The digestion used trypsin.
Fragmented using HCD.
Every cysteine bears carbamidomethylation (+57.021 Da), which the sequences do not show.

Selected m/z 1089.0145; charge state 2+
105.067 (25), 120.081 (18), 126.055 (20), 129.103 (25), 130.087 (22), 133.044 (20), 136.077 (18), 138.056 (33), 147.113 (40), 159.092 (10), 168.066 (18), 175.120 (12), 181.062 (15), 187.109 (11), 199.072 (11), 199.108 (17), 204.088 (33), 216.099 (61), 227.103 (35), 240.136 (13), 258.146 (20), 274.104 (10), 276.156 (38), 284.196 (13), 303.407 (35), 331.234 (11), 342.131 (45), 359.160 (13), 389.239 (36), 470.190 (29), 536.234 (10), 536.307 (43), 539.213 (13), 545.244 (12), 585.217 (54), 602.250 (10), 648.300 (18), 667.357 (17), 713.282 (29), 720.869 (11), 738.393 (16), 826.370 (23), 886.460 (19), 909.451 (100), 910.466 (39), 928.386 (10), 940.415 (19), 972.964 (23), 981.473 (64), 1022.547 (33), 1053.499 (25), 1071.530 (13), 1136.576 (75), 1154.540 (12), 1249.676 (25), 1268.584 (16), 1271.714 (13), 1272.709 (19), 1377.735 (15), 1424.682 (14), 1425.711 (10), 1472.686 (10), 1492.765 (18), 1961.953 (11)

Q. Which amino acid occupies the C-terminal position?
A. Residue: lysine (K).

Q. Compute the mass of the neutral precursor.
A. Take the m/z, subtract 1.00728, multiply what remains by 2, and you get 2176.014 Da.

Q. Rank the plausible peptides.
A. SQPEDQDQINIGNAMFIEK
Match confidence: very strong
Close rivals: none in contention

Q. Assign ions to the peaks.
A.
120.081 → Imm-F
129.103 → y1-H2O
130.087 → y1-NH3
147.113 → y1
199.072 → b2-NH3
199.108 → int PE-CO
216.099 → b2
227.103 → int PE
258.146 → y2-H2O
276.156 → y2
342.131 → int PED
389.239 → y3
470.190 → int QPED
536.307 → y4
539.213 → b5-H2O
585.217 → int PEDQD
667.357 → y5
713.282 → int PEDQDQ
738.393 → y6
909.451 → y8
928.386 → b8
972.964 → y17-NH3 2+
981.473 → y17 2+
1022.547 → y9
1136.576 → y10
1249.676 → y11
1268.584 → b11
1377.735 → y12
1492.765 → y13
1961.953 → y17

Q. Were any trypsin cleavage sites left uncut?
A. It has none.